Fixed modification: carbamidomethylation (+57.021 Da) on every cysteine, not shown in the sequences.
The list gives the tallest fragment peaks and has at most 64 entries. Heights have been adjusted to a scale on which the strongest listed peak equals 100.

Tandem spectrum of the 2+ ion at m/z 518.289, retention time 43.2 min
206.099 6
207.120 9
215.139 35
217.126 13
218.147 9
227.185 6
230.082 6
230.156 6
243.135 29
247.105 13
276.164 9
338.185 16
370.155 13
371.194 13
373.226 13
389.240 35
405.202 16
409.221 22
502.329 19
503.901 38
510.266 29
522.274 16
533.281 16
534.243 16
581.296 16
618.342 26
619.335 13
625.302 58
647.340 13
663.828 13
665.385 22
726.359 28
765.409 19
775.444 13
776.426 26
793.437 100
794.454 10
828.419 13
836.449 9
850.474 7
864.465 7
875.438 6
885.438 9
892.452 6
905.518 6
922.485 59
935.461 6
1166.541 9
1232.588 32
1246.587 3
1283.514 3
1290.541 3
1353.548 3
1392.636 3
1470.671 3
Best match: IEQYLLEK
How sure: 0.90
Alternative assignments: LEQYLLEK (0.05)
Mass alone cannot separate the I and L versions.
Chemical formula: C48H78N10O15
Theoretical neutral mass: 1034.5648 Da
Explained intensity: 38%
Bond coverage: 5 of 7
Precursor neutral mass: 1034.563 Da
Peak identities, taking the likeliest candidate: y6 793.437, y7 922.485, a2 215.139, y3 389.240, b2 243.135, y6-NH3 776.426, y5 665.385, y4 502.329, b3 371.194, b5 647.340, y6-H2O 775.444

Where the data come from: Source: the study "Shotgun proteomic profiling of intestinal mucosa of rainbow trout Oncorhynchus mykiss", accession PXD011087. Sample species: Oncorhynchus mykiss. Conditions of this sample: material: posterior intestinal mucosa; treatment: Yersinia ruckeri biotype 1 (CSF007-82) bath exposure; time: 3 days post exposure; extract: FASP tryptic digest. Proteolysis was carried out with trypsin. The data come from TripleTOF 5600.